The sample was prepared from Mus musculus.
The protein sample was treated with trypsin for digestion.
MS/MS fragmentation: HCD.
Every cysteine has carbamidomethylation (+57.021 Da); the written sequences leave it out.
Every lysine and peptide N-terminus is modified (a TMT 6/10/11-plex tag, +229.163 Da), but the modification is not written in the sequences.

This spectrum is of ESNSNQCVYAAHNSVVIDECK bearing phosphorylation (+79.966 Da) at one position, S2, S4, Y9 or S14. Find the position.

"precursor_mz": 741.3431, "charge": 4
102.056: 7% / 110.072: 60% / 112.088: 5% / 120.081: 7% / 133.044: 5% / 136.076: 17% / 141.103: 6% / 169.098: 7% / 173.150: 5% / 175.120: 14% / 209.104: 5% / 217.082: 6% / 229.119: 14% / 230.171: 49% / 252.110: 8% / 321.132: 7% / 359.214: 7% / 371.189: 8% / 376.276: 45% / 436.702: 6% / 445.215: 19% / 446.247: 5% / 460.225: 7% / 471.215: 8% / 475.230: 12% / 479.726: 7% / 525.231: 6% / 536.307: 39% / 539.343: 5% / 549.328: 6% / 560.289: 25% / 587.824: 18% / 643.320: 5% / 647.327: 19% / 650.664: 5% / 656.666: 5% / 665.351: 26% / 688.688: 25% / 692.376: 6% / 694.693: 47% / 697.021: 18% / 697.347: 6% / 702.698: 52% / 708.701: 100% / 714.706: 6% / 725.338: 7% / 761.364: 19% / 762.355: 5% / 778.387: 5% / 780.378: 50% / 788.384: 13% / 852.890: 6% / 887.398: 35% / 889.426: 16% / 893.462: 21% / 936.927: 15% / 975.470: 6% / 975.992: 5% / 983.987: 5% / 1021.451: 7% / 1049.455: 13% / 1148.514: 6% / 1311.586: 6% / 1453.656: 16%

The residue carrying it is S14: ESNSNQCVYAAHNS[Phospho]VVIDECK. A modification at S14 accounts for b(13) 2+ at 852.890, b(9) at 1311.586 and b(11) at 1453.656, whereas one at Y9 does not. There is a fit between b(5) at 761.364, b(6) at 889.426 and b(11) at 1453.656 and S14, and none between b(5) at 761.364, b(6) at 889.426 and b(11) at 1453.656 and S4. For b(3) at 560.289, b(5) at 761.364 and b(11) at 1453.656, S14 gives a match and placement on S2 gives none.

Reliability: near certain, 99%
Identified fragments: [(376.276, "y(1)"), (536.307, "y(2)"), (665.351, "y(3)"), (780.378, "y(4)"), (893.462, "y(5)"), (359.214, "b(1)"), (446.247, "b(2)"), (560.289, "b(3)"), (647.327, "b(4)"), (761.364, "b(5)"), (889.426, "b(6)"), (1049.455, "b(7)"), (1148.514, "b(8)"), (1311.586, "b(9)"), (1453.656, "b(11)"), (852.890, "b(13) 2+"), (887.398, "b(14)-H3PO4 2+"), (936.927, "b(15)-H3PO4 2+"), (209.104, "int(AH)"), (229.119, "int(ID)"), (252.110, "int(HN)"), (102.056, "immonium E"), (110.072, "immonium H"), (133.044, "immonium C(cam)"), (136.076, "immonium Y"), (230.171, "cleaved tag")]